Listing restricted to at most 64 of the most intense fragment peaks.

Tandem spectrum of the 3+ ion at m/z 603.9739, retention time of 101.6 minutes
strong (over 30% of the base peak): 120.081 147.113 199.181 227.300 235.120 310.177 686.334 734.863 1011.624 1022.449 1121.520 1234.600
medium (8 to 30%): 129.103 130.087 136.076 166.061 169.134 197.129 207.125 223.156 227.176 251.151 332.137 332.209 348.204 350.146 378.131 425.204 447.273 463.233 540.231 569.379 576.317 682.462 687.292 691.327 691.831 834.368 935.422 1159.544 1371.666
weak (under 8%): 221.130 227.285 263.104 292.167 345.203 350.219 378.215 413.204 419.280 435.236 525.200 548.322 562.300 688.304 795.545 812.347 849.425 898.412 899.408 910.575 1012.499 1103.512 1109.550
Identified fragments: [(120.08, "imm(F)"), (129.10, "y1-H2O"), (130.09, "y1-NH3"), (136.08, "imm(Y)"), (147.11, "y1"), (199.18, "a2"), (207.13, "int. PH-CO"), (223.16, "int. HL-CO"), (227.18, "b2"), (235.12, "int. PH"), (251.15, "int. HL"), (263.10, "int. FD"), (292.17, "y2-H2O"), (310.18, "y2"), (345.20, "b6(2+)"), (348.20, "int. PHL"), (350.15, "int. DPH"), (350.22, "int. HLV"), (378.13, "int. FDD"), (425.20, "y3"), (447.27, "int. PHLV"), (463.23, "int. IDPH"), (525.20, "int. FFDD"), (540.23, "y4"), (548.32, "a5"), (576.32, "b5"), (686.33, "y11(2+)"), (734.86, "y12(2+)"), (834.37, "y6"), (935.42, "y7"), (1022.45, "y8"), (1103.51, "y9-H2O"), (1121.52, "y9"), (1234.60, "y10"), (1371.67, "y11")]
Matches:
  IIDPHLVSTFFDDYK	very strong, 99%
Mods: none
Precursor error: +0.8 ppm
Share of listed intensity explained: 73%
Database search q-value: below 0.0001
Neutral mass: 1808.900 Da

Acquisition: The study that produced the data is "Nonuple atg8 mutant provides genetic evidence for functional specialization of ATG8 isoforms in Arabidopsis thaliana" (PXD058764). Biological source: Arabidopsis thaliana. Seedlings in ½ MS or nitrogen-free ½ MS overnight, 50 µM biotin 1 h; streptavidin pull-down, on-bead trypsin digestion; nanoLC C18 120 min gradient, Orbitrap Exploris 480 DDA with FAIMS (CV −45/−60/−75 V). Sample details: strain: Col-0; material: seedlings, 7-day-old; extract: streptavidin pull-down of biotinylated proteins, on-bead trypsin digest. The proteins underwent trypsin digestion. The instrument was Orbitrap Exploris 480, and the fragmentation method was HCD.